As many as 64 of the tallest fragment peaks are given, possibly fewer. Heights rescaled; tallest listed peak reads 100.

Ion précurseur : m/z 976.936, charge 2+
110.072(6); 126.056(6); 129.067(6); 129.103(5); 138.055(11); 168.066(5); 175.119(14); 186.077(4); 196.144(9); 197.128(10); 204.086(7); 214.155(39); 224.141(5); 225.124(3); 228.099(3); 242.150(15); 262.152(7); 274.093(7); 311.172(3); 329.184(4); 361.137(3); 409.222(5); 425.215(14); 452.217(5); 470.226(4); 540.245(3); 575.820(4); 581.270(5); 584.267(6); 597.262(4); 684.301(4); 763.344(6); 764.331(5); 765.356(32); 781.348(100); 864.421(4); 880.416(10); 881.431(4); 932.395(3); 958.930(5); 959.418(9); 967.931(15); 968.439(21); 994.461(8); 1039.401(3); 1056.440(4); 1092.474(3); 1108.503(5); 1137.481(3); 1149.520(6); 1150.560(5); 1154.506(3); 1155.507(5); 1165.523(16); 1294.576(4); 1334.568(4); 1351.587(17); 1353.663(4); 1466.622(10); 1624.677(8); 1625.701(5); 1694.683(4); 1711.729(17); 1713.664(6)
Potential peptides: unassigned
Neutral mass: 1951.857 Da

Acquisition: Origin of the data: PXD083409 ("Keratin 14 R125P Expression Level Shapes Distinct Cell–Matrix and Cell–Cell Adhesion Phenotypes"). Source species: Homo sapiens. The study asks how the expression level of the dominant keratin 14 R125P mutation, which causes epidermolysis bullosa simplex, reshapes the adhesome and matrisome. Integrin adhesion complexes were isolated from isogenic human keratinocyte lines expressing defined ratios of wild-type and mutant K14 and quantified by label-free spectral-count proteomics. The sample: material: integrin adhesion complexes from keratinocytes; time: 72 h culture; extract: DTBP-crosslinked integrin adhesion complex isolation, in-gel trypsin digestion. Proteolysis was carried out with trypsin. The peptides were measured on Q Exactive HF.